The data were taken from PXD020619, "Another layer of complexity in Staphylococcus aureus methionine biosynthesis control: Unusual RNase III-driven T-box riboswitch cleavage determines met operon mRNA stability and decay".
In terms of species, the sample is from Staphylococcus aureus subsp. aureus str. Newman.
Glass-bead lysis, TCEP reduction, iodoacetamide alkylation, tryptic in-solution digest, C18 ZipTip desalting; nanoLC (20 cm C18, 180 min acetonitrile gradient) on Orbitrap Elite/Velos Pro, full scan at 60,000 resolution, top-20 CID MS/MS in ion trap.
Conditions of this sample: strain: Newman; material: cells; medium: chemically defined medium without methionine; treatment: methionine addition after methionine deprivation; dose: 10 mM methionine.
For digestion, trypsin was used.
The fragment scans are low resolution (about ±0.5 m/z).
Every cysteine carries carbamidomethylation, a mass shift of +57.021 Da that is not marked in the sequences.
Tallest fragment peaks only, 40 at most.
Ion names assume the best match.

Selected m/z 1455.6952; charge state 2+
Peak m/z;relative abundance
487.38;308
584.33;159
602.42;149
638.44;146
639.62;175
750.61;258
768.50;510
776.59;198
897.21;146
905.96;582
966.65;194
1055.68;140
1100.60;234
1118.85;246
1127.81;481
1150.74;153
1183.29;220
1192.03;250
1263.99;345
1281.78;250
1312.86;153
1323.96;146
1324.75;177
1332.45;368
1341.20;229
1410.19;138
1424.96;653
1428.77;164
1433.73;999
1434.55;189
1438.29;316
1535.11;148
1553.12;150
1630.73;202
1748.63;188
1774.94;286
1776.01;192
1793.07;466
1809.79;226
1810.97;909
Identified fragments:
mz,ion
487.38,y4
584.33,y5-H2O
602.42,y5
768.50,y6
897.21,y16-H2O(2+)
905.96,y16(2+)
1055.68,y9
1100.60,b10
1118.85,y20-H2O(2+)
1127.81,y20(2+)
1150.74,y10-H2O
1183.29,y21-H2O(2+)
1192.03,y21(2+)
1281.78,y11
1332.45,y24-H2O(2+)
1341.20,y24(2+)
1810.97,y16
Candidate sequences: {"TQQGIENLTDEEAAEIIATDR(+10.01)DSSQR(+10.01)": "highly likely, 90%"}
PTMs: a heavy SILAC label on R21 and a heavy SILAC label on R26 | Calculated mass: 2909.3753 Da | Intensity explained: 47% | Bonds covered: 9 of 25 | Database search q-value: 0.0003 | Observed mass: 2909.376 Da